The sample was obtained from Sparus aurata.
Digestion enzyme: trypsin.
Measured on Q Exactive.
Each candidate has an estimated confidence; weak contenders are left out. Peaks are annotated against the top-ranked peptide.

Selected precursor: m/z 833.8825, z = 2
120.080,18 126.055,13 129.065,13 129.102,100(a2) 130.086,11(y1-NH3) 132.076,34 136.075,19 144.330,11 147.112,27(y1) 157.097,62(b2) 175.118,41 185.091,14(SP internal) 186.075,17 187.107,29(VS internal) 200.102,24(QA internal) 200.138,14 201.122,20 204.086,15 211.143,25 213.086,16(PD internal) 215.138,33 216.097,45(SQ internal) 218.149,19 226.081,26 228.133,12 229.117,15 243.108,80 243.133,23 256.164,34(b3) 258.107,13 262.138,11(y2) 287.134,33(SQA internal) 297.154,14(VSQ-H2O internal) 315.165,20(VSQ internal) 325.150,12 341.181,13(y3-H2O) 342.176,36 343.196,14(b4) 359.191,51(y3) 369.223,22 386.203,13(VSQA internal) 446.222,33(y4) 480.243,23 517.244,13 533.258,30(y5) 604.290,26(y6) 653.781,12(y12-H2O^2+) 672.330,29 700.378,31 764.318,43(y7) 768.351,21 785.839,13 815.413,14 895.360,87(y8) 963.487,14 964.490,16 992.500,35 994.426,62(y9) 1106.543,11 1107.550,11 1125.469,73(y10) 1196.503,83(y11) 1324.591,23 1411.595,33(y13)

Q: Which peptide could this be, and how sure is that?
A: GVVSQAMVMC(+57.02)ASSPDK - near certain

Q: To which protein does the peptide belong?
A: Aminoacyl tRNA synthetase complex interacting multifunctional protein 1a (AIMP1, A0A671WZG6), residues 240 to 255.

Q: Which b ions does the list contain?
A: b2, b3 and b4.

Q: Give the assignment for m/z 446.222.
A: m/z 446.222: y4, the last 4 residues (SPDK), charge 1+.

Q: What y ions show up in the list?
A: y1, y2, y3, y4, y5, y6, y7, y8, y9, y10, y11 and y13.